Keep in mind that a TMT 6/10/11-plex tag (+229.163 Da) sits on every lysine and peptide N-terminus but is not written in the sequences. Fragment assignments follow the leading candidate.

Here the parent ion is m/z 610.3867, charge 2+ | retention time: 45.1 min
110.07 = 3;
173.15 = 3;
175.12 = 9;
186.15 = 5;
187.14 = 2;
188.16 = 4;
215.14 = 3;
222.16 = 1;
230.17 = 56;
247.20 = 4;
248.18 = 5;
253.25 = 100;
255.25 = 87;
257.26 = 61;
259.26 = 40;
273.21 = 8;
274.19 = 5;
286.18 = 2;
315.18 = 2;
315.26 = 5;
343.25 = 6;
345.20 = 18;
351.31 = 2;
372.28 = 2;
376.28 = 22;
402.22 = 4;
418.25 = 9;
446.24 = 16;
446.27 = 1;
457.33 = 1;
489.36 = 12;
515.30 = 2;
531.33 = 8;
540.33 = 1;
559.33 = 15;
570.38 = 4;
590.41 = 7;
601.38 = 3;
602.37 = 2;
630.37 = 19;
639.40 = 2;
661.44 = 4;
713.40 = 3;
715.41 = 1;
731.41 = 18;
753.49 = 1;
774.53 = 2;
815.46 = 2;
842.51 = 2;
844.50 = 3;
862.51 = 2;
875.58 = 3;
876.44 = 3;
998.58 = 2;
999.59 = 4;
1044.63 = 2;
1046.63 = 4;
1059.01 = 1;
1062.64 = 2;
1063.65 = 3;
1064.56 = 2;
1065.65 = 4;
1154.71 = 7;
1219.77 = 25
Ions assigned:
y1: 376.28
y2: 489.36
y3: 590.41
y4: 661.44
y5: 774.53
y6: 875.58
b1: 345.20
b2: 446.24
b3: 559.33
b4: 630.37
b5: 731.41
b6: 844.50
b5-H2O: 713.40
a2: 418.25
a3: 531.33
a4: 602.37
prec-H2O^2: 601.38
prec: 1219.77
int(TIA): 286.18
whole tag: 230.17
Sequences that fit: {"DTIATLK": "tentative", "DITATLK": "speculative"}
The peaks leave doubt about the order of one residue pair.

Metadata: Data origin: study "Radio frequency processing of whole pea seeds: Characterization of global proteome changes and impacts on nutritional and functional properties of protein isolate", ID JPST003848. The sample under study is from Lathyrus oleraceus subsp. oleraceus. Experimental condition: material: seed protein isolate. Cleavage enzyme: trypsin. Instrument | Q Exactive.